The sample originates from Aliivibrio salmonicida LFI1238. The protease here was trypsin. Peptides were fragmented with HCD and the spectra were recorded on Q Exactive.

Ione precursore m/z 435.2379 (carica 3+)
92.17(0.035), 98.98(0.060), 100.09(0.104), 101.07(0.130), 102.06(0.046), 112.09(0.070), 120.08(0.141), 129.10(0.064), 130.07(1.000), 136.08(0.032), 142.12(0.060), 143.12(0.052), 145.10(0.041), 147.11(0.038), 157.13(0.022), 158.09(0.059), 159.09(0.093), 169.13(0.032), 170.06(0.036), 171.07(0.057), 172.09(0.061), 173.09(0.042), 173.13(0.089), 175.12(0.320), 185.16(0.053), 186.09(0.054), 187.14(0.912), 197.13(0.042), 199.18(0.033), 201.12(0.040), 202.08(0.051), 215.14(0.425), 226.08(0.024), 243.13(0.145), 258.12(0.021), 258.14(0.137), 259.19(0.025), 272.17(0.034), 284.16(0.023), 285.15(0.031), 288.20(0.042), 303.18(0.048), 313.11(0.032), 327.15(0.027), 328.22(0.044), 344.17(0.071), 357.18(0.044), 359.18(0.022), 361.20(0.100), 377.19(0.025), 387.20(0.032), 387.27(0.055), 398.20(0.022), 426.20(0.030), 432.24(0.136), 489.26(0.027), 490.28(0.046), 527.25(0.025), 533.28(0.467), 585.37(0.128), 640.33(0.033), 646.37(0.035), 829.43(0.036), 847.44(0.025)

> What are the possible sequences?
TILENSLTAWR
Confidence: 99%

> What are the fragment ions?
187.14 a2
533.28 y4
215.14 b2
175.12 y1
243.13 int(LE)
432.24 y3
361.20 y2
159.09 imm. W
173.13 int(SL-CO)
344.17 y2-NH3
112.09 imm. R-NH3
158.09 y1-NH3
202.08 int(NS)
102.06 imm. E
328.22 b3
357.18 int(LEN)
197.13 b2-H2O
173.09 int(TA)
145.10 int(TA-CO)
201.12 int(SL)
829.43 y7-H2O
646.37 y5
640.33 b6-H2O
847.44 y7
258.12 int(AW)

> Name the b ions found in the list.
b2 and b3.